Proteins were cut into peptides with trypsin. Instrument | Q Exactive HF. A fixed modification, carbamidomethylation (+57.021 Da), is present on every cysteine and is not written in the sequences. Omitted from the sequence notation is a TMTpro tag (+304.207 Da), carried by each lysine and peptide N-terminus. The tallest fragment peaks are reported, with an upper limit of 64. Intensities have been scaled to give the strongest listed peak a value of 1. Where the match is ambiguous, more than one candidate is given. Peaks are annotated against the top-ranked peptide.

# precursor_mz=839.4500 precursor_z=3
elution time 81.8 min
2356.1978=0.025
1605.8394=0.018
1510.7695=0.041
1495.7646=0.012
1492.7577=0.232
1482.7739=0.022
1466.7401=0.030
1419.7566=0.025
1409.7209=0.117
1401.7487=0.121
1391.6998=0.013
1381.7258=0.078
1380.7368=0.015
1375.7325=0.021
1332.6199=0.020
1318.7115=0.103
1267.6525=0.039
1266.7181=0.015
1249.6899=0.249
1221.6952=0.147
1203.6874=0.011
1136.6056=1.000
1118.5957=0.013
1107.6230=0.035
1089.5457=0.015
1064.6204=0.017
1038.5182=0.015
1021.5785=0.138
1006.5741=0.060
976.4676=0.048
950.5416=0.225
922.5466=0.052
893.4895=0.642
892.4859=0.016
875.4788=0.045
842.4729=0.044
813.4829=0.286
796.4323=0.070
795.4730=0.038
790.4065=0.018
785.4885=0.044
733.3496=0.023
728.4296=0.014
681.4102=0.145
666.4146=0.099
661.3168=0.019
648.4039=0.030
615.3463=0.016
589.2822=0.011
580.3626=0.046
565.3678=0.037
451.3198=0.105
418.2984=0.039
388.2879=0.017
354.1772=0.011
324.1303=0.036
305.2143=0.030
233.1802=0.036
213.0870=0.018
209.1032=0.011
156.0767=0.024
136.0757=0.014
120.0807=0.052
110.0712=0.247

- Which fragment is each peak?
  y1 = 451.3198 | y2 = 580.3626 | y3 = 681.4102 | y4 = 796.4323 | y5 = 893.4895 | y6 = 1006.5741 | y7 = 1107.6230 | y8 = 1267.6525 | y9 = 1380.7368 | y10 = 1495.7646 | b1 = 418.2984 | b2 = 565.3678 | b3 = 666.4146 | b4 = 813.4829 | b5 = 950.5416 | b6 = 1021.5785 | b7 = 1136.6056 | b8 = 1249.6899 | b9 = 1409.7209 | b10 = 1510.7695 | y5-H2O = 875.4788 | b3-H2O = 648.4039 | b4-H2O = 795.4730 | b7-H2O = 1118.5957 | b9-H2O = 1391.6998 | b10-H2O = 1492.7577 | b11-H2O = 1605.8394 | a4 = 785.4885 | a5 = 922.5466 | a8 = 1221.6952 | a9 = 1381.7258 | a10 = 1482.7739 | int HA = 209.1032 | int PD = 213.0870 | int HAD = 324.1303 | H immonium = 110.0712 | F immonium = 120.0807 | intact tag = 305.2143

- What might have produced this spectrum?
  LFTFHADICTLPDTEK, 0.99

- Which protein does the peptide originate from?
  Albumin (ALB, P02769, Bos taurus), residues 529 to 544.

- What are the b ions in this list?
  b1, b2, b3, b4, b5, b6, b7, b8, b9 and b10.